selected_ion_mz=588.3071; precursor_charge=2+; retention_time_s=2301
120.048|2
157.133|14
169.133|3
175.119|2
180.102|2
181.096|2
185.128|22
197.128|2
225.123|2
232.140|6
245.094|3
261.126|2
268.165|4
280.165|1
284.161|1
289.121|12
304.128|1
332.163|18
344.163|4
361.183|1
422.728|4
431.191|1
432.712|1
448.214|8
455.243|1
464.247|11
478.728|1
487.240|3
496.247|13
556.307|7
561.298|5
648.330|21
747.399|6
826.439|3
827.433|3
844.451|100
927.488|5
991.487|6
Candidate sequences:
  AIM(+15.99)PVSLSEGR (confident, 99%)
Mass error: -1.7 ppm | Bond coverage: 9 of 10 | Protein match: Zinc finger protein 280A (ZNF280A, P59817) | Protein positions: 99-109 | Protein's organism: Homo sapiens
Peaks accounted for:
157.13	a2
169.13	PV-CO internal
175.12	y1
185.13	b2
197.13	PV internal
232.14	y2
245.09	M(+15.99)P internal
261.13	IM(+15.99) internal
268.17	b3-CH4SO
284.16	PVS internal
332.16	b3
344.16	M(+15.99)PV internal
361.18	y3
422.73	y8 2+
431.19	y4-NH3
448.21	y4
464.25	y9-CH4SO 2+
487.24	y9-H2O 2+
496.25	y9 2+
556.31	precursor-CH4SO 2+
561.30	y5
648.33	y6
747.40	y7
826.44	y8-H2O
844.45	y8
927.49	y9-CH4SO
991.49	y9

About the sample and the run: Species of origin: Homo sapiens. Proteolysis was carried out with trypsin. Dissociation method: HCD.